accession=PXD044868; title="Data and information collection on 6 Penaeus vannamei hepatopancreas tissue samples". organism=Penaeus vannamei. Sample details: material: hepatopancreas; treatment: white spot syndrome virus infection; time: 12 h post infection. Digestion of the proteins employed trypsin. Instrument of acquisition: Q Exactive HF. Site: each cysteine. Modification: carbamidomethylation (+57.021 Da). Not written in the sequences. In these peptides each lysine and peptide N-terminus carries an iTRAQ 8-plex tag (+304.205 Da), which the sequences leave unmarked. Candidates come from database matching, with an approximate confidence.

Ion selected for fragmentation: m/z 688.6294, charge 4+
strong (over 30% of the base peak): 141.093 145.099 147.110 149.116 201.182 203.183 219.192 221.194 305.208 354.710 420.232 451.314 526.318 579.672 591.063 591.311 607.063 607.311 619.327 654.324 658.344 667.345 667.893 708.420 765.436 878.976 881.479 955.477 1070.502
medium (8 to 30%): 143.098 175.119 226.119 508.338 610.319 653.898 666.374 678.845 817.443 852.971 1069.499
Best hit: GEAGKP(ox)GIP(ox)GEAGPQGP(ox)SGK
How sure: 0.70
Ions assigned: 667.89: b8++, 619.33: b4, 708.42: y4, 881.48: b13++, 765.44: y5, 526.32: b5++, 305.21: intact tag, 354.71: y4++, 451.31: y1, 817.44: b11++, 508.34: y2, 852.97: b12++, 226.12: AGP internal